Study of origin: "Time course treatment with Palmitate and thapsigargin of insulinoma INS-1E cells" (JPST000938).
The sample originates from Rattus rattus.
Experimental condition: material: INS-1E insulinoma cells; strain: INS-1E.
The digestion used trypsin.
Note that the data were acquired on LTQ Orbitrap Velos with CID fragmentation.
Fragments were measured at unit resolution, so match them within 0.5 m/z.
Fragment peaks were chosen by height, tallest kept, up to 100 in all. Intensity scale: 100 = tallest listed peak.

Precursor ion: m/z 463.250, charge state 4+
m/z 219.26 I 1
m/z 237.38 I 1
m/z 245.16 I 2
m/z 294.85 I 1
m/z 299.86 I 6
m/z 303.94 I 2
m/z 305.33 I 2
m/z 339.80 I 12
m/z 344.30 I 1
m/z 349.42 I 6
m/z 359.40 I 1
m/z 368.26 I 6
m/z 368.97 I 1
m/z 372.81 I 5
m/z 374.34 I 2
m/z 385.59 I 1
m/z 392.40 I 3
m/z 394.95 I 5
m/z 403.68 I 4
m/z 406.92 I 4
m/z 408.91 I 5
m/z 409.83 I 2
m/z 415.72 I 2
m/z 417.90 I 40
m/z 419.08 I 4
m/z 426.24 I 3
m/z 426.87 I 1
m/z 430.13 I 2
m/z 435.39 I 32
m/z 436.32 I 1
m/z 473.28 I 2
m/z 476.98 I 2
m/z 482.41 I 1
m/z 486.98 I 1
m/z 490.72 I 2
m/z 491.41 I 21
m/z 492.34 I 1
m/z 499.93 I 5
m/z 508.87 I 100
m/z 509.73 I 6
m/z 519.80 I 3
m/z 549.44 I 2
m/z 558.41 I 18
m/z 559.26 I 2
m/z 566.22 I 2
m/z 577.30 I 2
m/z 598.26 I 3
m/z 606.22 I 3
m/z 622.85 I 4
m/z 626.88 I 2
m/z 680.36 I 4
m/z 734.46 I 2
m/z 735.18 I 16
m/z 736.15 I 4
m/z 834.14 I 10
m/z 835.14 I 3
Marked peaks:
y_2	598.26
y_5^2+	435.39
y_6^2+	508.87
y_7^2+	558.41
y_8^2+	622.85
b_3	606.22
b_4	735.18
b_5	834.14
b_5^2+	417.90
b_7^2+	519.80
b_6^2+ or b_2	491.41
b_4 isotope	736.15
b_5 isotope	835.14
Proposed sequence: (+304.21)-SVDEVFGDVM(+15.99)K(+304.21)
How sure: almost certain
Also possible: none
Chemical formula: C67[13C]14H132N18[15N]2O26S | Theoretical neutral mass: 1848.9753 Da | Backbone bonds with an ion: 6 of 10 | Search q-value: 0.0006 | Protein: UMP-CMP kinase (Cmpk1, Q4KM73) | Position in protein: 180-190